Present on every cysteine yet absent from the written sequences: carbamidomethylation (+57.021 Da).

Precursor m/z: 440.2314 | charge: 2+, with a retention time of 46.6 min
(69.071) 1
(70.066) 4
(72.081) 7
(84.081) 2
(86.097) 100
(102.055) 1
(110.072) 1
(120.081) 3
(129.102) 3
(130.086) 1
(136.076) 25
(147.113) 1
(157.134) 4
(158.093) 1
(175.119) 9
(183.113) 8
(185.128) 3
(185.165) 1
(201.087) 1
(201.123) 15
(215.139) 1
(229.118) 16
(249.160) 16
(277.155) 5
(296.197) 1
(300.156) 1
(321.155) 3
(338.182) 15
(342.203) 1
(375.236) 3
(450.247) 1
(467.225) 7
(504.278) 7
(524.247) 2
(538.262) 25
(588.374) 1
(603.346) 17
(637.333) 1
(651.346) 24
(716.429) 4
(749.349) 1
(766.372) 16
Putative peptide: LDIAEYR (confident, 99%)
Modifications: none; Calculated monoisotopic mass: 878.4498 Da; Cleavages seen: 6 of 6; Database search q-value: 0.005
Matched peaks: 175.119 -> y1; 338.182 -> y2; 467.225 -> y3; 538.262 -> y4; 651.346 -> y5; 766.372 -> y6; 229.118 -> b2; 342.203 -> b3; 158.093 -> y1-NH3; 321.155 -> y2-NH3; 749.349 -> y6-NH3; 201.123 -> a2; 157.134 -> int. IA-CO; 185.128 -> int. IA; 201.087 -> int. AE; 300.156 -> int. DIA; 86.097 -> immonium L/I; 102.055 -> immonium E; 136.076 -> immonium Y
Further peaks fit a co-eluting peptide: YLVESIR, charge 2, m/z 440.25; its peaks: 277.155 -> b2; 375.236 -> y3; 504.278 -> y4; 603.346 -> y5; 716.429 -> y6

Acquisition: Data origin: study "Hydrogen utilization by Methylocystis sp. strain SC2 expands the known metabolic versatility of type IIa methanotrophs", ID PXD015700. Source species: Methylocystis hydrogenophila. Recorded for this sample: strain: SC2; material: cells. Peptides were generated by digestion with trypsin. The mass spectrometer used for acquisition was Q Exactive.